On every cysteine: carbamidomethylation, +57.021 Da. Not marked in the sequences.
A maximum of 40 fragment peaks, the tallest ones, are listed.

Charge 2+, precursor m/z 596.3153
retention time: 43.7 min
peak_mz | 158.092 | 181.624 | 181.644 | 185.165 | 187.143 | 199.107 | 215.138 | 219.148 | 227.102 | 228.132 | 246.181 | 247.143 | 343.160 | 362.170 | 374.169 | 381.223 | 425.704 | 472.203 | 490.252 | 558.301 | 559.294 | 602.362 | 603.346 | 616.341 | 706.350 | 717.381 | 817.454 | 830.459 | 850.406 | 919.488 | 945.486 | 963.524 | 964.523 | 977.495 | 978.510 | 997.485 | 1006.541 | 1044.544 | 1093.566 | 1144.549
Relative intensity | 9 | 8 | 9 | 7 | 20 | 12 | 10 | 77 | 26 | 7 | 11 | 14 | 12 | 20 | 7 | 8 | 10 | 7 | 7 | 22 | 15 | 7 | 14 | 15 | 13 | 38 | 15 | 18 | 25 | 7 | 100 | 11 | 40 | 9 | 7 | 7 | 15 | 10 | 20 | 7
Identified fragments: [(219.148, "a2"), (228.132, "internal-IN"), (246.181, "y2"), (247.143, "b2"), (343.160, "internal-DIN"), (362.170, "b3"), (472.203, "internal-NIED"), (490.252, "y4"), (717.381, "y6"), (830.459, "y7"), (945.486, "y8"), (1044.544, "y9")]
Matches:
1. FVDINIEDVK: 99%
Theoretical neutral mass: 1190.6183 Da | Mass error: -1.9 ppm | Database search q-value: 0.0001 | Protein match: Origin recognition complex subunit 1 (ORC1, P54784) | Protein's organism: Saccharomyces cerevisiae | Residues whose order the peaks leave open: N5-I6, E7-D8, V9-K10

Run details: Organism(s): Saccharomyces cerevisiae. The sample: strain: BY4741; material: isolated vacuoles; genotype: vps35 deletion; time: stationary phase. Enzymatic digestion was performed using trypsin. Fragmentation was carried out by HCD, with Orbitrap Eclipse as the instrument.